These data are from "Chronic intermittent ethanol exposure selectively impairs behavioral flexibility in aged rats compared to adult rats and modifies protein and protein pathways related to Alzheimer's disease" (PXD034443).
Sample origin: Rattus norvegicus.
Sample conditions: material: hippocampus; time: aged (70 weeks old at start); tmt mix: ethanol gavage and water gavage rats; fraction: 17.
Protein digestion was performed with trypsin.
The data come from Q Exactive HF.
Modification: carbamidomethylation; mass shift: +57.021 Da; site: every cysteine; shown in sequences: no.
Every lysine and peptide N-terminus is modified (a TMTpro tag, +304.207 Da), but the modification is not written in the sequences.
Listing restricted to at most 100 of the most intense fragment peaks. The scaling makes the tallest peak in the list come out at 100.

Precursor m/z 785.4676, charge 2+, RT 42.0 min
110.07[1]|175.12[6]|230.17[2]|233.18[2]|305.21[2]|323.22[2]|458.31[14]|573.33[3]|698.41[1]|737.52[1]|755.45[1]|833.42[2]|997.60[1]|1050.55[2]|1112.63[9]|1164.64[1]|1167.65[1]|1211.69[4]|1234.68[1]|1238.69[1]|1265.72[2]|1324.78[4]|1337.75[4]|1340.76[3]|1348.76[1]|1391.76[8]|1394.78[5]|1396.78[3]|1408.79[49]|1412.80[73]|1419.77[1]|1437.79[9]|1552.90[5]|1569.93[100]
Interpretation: KMEDVIAR (fairly high)
Elemental formula: C56[13C]14H122N14[15N]4O19S
Precursor error: +0.1 ppm
Bond coverage: 6 of 7
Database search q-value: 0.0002
From protein: Regulator of G-protein signaling 7 (Rgs7, P49803)
Residues: 26-33
Protein's organism: Rattus norvegicus
Precursor neutral mass: 1568.921 Da
Residues the ladder does not order: M2-E3
Peak assignments: parent (1569.93) | y4 (458.31) | b4 (1112.63) | y1 (175.12) | b5 (1211.69) | b6 (1324.78) | y5 (573.33) | y7 (833.42) | cleaved tag (305.21) | b7++ (698.41) | b1 (737.52) | b3 (997.60)